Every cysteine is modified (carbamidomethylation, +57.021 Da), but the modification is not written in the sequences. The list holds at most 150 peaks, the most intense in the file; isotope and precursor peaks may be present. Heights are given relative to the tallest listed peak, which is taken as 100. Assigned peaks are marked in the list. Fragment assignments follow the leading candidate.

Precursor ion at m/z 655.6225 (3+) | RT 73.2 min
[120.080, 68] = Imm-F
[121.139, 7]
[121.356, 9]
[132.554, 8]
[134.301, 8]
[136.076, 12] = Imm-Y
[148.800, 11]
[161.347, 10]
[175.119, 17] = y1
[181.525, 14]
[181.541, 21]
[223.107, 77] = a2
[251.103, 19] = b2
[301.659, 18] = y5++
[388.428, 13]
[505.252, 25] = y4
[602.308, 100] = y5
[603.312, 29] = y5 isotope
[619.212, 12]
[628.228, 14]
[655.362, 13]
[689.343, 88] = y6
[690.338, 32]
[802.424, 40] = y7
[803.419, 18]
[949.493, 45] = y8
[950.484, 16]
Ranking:
#1 SYEDFNMEFLSPCGLR (90%)
PTMs: only the fixed ones
Calculated mass: 1963.8444 Da
Error: +0.6 ppm
Cleavages seen: 7 of 15
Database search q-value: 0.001
Source protein: 3 beta-hydroxysteroid dehydrogenase type 7 (Hsd3b7, Q9EQC1)
Precursor neutral mass: 1963.846 Da

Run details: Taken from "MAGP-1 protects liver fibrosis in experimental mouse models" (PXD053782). Biological source: Mus musculus. Experimental condition: material: liver extracellular matrix scaffold; genotype: wild type (Mfap2+/+ littermate); treatment: carbon tetrachloride (CCl4) injection; time: 8 weeks of CCl4; extract: decellularized insoluble matrix, in-solution digest. Digest: trypsin. MS2 spectra: HCD, acquired on LTQ Orbitrap Elite.